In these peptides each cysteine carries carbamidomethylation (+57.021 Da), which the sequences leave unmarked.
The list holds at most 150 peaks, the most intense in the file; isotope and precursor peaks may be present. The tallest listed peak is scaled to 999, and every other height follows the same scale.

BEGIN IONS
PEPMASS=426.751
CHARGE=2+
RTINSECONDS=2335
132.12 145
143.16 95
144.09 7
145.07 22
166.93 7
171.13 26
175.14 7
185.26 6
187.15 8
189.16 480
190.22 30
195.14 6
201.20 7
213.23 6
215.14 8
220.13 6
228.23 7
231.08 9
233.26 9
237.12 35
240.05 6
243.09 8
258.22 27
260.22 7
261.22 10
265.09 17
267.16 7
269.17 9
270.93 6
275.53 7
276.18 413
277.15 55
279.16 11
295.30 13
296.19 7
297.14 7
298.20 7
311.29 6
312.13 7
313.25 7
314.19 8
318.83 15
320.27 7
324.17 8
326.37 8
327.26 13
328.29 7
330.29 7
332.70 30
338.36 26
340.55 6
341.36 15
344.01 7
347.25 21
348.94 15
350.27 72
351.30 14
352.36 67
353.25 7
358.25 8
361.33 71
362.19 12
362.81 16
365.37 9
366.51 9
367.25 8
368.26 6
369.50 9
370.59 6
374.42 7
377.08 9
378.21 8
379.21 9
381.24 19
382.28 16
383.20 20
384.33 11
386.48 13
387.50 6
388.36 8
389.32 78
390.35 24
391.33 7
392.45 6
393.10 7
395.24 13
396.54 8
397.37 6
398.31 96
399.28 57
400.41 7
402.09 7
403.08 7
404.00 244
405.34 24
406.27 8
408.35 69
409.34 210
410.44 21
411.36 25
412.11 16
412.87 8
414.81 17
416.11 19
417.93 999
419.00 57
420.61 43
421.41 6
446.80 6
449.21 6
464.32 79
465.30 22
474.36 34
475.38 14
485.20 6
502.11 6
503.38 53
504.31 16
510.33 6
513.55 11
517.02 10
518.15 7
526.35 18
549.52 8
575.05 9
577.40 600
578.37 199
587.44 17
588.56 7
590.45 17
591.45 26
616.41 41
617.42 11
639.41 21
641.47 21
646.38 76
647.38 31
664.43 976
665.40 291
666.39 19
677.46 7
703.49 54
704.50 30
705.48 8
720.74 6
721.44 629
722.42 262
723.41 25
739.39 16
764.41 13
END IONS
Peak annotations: y1 at 132.12; y2 at 189.16; y3 at 276.18; y4 at 389.32; y5 at 503.38; y6 at 616.41; b2 at 237.12; b3 at 350.27; b4 at 464.32; b5 at 577.40; b6 at 664.43; b7 at 721.44; y2-18 at 171.13; y3-18 at 258.22; b6-18 at 646.38; b7-18 at 703.49; p-18^2 at 417.93; b3 iso1 at 351.30; y4 iso1 at 390.35; b4 iso1 at 465.30; y5 iso1 at 504.31; b5 iso1 at 578.37; y6 iso1 at 617.42; b6 iso1 at 665.40; b7 iso1 at 722.42
What it could be: {"VHINISGL": "99%"}
Intensity explained: 70% | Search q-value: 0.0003 | Neutral mass: 851.487 Da | Specificity: one end was not made by the enzyme

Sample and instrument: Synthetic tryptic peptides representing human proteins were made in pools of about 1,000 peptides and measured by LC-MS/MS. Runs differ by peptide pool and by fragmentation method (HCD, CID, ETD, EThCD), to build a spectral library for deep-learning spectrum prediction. Fragmentation was carried out by CID, with Orbitrap Fusion ETD as the instrument. Fragments were measured at unit resolution, so match them within 0.5 m/z. No biological sample was used; the peptides were synthesised.